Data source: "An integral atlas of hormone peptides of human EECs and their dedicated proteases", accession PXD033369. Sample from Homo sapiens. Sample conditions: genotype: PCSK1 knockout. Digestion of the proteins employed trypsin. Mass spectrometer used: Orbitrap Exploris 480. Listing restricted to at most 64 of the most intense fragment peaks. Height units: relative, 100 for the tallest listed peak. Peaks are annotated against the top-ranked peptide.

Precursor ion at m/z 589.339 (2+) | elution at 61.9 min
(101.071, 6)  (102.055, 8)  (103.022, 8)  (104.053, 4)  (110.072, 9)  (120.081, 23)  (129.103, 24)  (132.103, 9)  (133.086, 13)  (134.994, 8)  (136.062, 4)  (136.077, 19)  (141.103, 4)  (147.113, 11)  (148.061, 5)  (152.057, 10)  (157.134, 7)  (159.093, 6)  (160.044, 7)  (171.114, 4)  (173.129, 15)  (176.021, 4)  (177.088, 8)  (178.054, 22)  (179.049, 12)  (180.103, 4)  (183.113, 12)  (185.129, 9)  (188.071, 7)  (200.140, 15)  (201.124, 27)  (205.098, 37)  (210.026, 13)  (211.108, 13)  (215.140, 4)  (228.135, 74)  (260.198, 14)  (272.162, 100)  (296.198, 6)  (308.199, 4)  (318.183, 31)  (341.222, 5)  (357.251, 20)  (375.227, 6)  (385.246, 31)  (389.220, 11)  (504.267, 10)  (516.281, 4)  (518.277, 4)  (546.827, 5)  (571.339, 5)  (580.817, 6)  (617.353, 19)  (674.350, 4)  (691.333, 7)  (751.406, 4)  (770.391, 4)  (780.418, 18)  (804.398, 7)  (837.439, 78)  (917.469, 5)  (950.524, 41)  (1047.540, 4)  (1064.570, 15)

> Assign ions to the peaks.
| m/z | ion |
|---|---|
| 147.113 | y1 |
| 260.198 | y2 |
| 375.227 | y3 |
| 504.267 | y4 |
| 617.353 | y5 |
| 780.418 | y6 |
| 837.439 | y7 |
| 950.524 | y8 |
| 1064.570 | y9 |
| 228.135 | b2 |
| 341.222 | b3 |
| 129.103 | y1-H2O |
| 1047.540 | y9-NH3 |
| 211.108 | b2-NH3 |
| 200.140 | a2 |
| 580.817 | prec-NH3^2+ |
| 102.055 | imm(E) |
| 136.077 | imm(Y) |

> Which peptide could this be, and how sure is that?
LNIGYIEDLK
Chance of being right: 99%
Lower-ranked matches: none found